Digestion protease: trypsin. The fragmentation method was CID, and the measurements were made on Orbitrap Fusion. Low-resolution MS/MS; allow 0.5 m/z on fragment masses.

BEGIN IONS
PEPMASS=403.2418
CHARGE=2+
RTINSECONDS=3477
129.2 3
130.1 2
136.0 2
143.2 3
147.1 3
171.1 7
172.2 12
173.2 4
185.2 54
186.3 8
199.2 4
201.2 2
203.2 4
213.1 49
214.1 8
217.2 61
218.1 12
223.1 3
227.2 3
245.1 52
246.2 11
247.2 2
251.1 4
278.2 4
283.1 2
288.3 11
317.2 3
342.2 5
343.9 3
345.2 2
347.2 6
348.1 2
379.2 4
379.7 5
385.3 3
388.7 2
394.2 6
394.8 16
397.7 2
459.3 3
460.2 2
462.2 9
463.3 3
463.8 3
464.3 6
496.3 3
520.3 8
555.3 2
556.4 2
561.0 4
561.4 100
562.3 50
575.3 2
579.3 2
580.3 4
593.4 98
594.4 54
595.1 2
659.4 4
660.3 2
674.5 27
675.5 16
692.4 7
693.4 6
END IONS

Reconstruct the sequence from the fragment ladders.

Precursor neutral mass is 804.469 Da (m/z 403.2418, charge state 2+).

y ions: C-terminus first, starting mass water plus a proton (19.018):
y1 147.1: +128.1 = K/Q
y2 246.2: +99.1 = V
y3 317.2: +71.0 = A
y4 464.3: +147.1 = F
y5 593.4: +129.1 = E
y6 692.4: +99.0 = V
Last y ion to whole peptide (MH+): 113.1 = L/I

b series, reading in from the N-terminus, initial value a proton (1.007):
b2 213.1: +212.1 = perhaps D + P, or L/I + V (order unknown)
b3 342.2: +129.1 = E
b 659.4: +317.2 = perhaps M + W (order unknown)
Difference between MH+ less water and the last b ion: 128.1 = K/Q

Answer: the peptide is LVEFAVK, with calculated mass 804.475 Da. Caveat: nothing in these steps tells L from I or K from Q.

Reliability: confident
Peak annotations: y1 at 147.1, y2 at 246.2, y3 at 317.2, y4 at 464.3, y5 at 593.4, y6 at 692.4, b2 at 213.1, b3 at 342.2, b6 at 659.4, y5-H2O at 575.3, y5-H2O++ at 288.3, a2 at 185.2